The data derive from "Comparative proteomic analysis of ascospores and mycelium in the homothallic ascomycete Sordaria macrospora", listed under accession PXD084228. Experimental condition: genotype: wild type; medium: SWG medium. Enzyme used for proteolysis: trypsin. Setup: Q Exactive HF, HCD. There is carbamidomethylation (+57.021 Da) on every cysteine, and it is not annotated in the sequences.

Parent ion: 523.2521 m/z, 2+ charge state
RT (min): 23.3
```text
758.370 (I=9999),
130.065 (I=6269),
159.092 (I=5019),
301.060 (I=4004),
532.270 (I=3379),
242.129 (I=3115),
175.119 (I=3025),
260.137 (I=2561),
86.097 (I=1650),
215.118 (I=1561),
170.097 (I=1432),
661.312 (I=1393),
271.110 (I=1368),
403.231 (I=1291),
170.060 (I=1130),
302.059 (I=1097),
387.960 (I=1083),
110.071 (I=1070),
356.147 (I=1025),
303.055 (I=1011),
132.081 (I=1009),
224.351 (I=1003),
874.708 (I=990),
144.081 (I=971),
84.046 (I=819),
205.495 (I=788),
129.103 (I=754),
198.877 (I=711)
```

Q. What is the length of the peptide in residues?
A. 8 residues.

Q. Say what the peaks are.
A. 84.046 (Imm-E-H2O), 159.092 (Imm-W), 175.119 (y1), 260.137 (a2), 356.147 (int(PEE)), 403.231 (y3), 532.270 (y4), 661.312 (y5), 758.370 (y6)

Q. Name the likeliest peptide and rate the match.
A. WTPEEVER
Est. probability: 99%

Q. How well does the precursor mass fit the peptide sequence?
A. The theoretical value, m/z 523.2511, yields a relative error of +1.9 ppm.